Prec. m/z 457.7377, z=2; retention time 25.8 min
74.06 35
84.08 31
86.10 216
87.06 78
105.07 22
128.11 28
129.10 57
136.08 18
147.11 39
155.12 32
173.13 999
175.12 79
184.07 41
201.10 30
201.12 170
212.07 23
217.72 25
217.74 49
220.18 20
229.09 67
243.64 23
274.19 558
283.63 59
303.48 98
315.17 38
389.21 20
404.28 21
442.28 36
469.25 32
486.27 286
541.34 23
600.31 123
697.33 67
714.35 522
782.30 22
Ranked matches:
1) SINNPDVR: confident
Modifications: none | Chemical formula: C37H63N13O14 | Calculated mass: 913.4617 Da | Error: -1.0 ppm | Explained intensity: 82% | Bonds covered: 6 of 7
Annotated peaks:
m/z 86.10: Imm-L/I
m/z 87.06: Imm-N
m/z 173.13: a2
m/z 175.12: y1
m/z 201.12: b2
m/z 229.09: NN internal
m/z 243.64: y4^2
m/z 274.19: y2
m/z 315.17: b3
m/z 389.21: y3
m/z 469.25: y4-NH3
m/z 486.27: y4
m/z 600.31: y5
m/z 697.33: y6-NH3
m/z 714.35: y6

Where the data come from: The sample is from Drosophila melanogaster. Cells were separated with a subcellular protein fractionation kit with an adapted MNase step, then digested by iST with SP3. Peptides were run on nanoLC C18 with a 50-min gradient and DDA on a Q Exactive HF or Orbitrap Exploris 480. Experimental condition: material: cultured cells; medium: Schneider's Drosophila medium; time: 48 h. The digest was prepared with trypsin. Note that the data were acquired on Q Exactive HF with HCD fragmentation.